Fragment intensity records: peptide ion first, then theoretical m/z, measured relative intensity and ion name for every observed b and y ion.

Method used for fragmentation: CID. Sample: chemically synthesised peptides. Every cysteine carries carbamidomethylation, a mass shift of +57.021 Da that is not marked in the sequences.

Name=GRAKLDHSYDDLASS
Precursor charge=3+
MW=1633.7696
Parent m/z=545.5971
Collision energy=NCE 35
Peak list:
1. 193.082 <68> [y2]
2. 207.135 <1> [b4 2+]
3. 214.130 <1> [b2]
4. 264.119 <9> [y3]
5. 285.167 <1> [b3]
6. 321.190 <11> [b6 2+]
7. 377.203 <6> [y4]
8. 389.720 <18> [b7 2+]
9. 413.262 <2> [b4]
10. 433.236 <12> [b8 2+]
11. 492.230 <14> [y5]
12. 497.709 <5> [y9 2+]
13. 514.767 <13> [b9 2+]
14. 526.346 <3> [b5]
15. 555.223 <1> [y10 2+]
16. 572.281 <28> [b10 2+]
17. 607.257 <2> [y6]
18. 611.765 <1> [y11 2+]
19. 629.794 <99> [b11 2+]
20. 641.373 <21> [b6]
21. 686.336 <214> [b12 2+]
22. 711.331 <1> [y13 2+]
23. 721.855 <999> [b13 2+]
24. 765.371 <272> [b14 2+]
25. 770.320 <1> [y7]
26. 778.432 <1> [b7]
27. 789.381 <1> [y14 2+]
28. 857.352 <4> [y8]
29. 865.464 <1> [b8]
30. 994.411 <1> [y9]
31. 1028.527 <1> [b9]
32. 1442.702 <1> [b13]

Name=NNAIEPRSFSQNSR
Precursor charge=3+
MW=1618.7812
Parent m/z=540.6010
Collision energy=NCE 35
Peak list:
1. 175.119 <5> [y1]
2. 229.093 <100> [b2]
3. 262.151 <5> [y2]
4. 296.146 <3> [y5 2+]
5. 300.130 <154> [b3]
6. 376.194 <1> [y3]
7. 413.196 <42> [y7 2+]
8. 413.214 <42> [b4]
9. 491.247 <20> [y8 2+]
10. 504.252 <21> [y4]
11. 515.259 <11> [b9 2+]
12. 539.773 <3> [y9 2+]
13. 558.775 <4> [b10 2+]
14. 591.284 <28> [y5]
15. 604.294 <417> [y10 2+]
16. 622.805 <3> [b11 2+]
17. 660.836 <999> [y11 2+]
18. 696.355 <544> [y12 2+]
19. 723.342 <8> [b13 2+]
20. 738.353 <7> [y6]
21. 795.411 <21> [b7]
22. 825.385 <22> [y7]
23. 882.443 <1> [b8]
24. 981.486 <1> [y8]
25. 1029.511 <1> [b9]

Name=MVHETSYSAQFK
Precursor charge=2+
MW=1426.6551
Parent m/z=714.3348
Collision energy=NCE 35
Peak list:
1. 231.116 <6> [b2]
2. 294.181 <33> [y2]
3. 343.152 <4> [b6 2+]
4. 368.175 <96> [b3]
5. 415.706 <1> [y7 2+]
6. 422.240 <10> [y3]
7. 424.684 <1> [b7 2+]
8. 466.230 <2> [y8 2+]
9. 468.200 <4> [b8 2+]
10. 493.277 <28> [y4]
11. 497.218 <81> [b4]
12. 503.719 <2> [b9 2+]
13. 567.748 <6> [b10 2+]
14. 580.309 <75> [y5]
15. 598.265 <52> [b5]
16. 599.280 <999> [y10 2+]
17. 641.282 <10> [b11 2+]
18. 648.815 <60> [y11 2+]
19. 685.297 <34> [b6]
20. 743.372 <68> [y6]
21. 830.404 <150> [y7]
22. 848.361 <20> [b7]
23. 931.452 <293> [y8]
24. 935.393 <22> [b8]
25. 1006.430 <16> [b9]
26. 1060.495 <244> [y9]
27. 1134.488 <51> [b10]
28. 1197.553 <53> [y10]
29. 1281.557 <25> [b11]
30. 1296.622 <4> [y11]

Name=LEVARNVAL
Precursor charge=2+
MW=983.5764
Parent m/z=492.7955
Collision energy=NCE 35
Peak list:
1. 132.102 <1> [y1]
2. 203.139 <181> [y2]
3. 243.134 <297> [b2]
4. 285.174 <20> [b5 2+]
5. 302.207 <8> [y3]
6. 322.198 <1> [y6 2+]
7. 342.195 <72> [b6 2+]
8. 342.202 <72> [b3]
9. 371.732 <57> [y7 2+]
10. 391.730 <192> [b7 2+]
11. 413.239 <500> [b4]
12. 416.250 <15> [y4]
13. 427.248 <999> [b8 2+]
14. 436.253 <39> [y8 2+]
15. 569.341 <52> [b5]
16. 572.352 <55> [y5]
17. 643.389 <174> [y6]
18. 683.383 <32> [b6]
19. 742.457 <495> [y7]
20. 782.452 <417> [b7]
21. 853.489 <279> [b8]
22. 871.500 <23> [y8]

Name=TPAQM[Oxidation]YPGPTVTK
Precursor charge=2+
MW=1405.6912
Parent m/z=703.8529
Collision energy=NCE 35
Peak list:
1. 199.108 <13> [b2]
2. 248.160 <153> [y2]
3. 270.145 <93> [b3]
4. 347.229 <162> [y3]
5. 350.205 <15> [y7 2+]
6. 398.203 <173> [b4]
7. 431.737 <15> [y8 2+]
8. 448.277 <30> [y4]
9. 505.255 <74> [y9 2+]
10. 545.239 <333> [b5]
11. 545.329 <333> [y5]
12. 569.284 <158> [y10 2+]
13. 602.351 <252> [y6]
14. 604.803 <252> [y11 2+]
15. 653.329 <570> [y12 2+]
16. 699.404 <64> [y7]
17. 708.302 <42> [b6]
18. 805.355 <43> [b7]
19. 862.376 <999> [b8]
20. 862.467 <999> [y8]
21. 959.429 <9> [b9]
22. 1009.502 <719> [y9]
23. 1060.477 <95> [b10]
24. 1137.561 <217> [y10]
25. 1159.545 <244> [b11]
26. 1208.598 <271> [y11]
27. 1260.593 <147> [b12]
28. 1305.651 <2> [y12]

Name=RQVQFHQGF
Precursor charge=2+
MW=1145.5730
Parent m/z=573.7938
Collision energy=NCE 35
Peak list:
1. 166.086 <21> [y1]
2. 223.108 <12> [y2]
3. 285.167 <23> [b2]
4. 318.150 <1> [y5 2+]
5. 330.185 <1> [b5 2+]
6. 351.166 <79> [y3]
7. 398.714 <203> [b6 2+]
8. 462.744 <999> [b7 2+]
9. 488.225 <107> [y4]
10. 491.254 <465> [b8 2+]
11. 512.294 <127> [b4]
12. 635.294 <61> [y5]
13. 659.362 <230> [b5]
14. 763.352 <20> [y6]
15. 796.421 <558> [b6]
16. 862.421 <10> [y7]
17. 924.480 <5> [b7]
18. 981.501 <2> [b8]
19. 990.479 <8> [y8]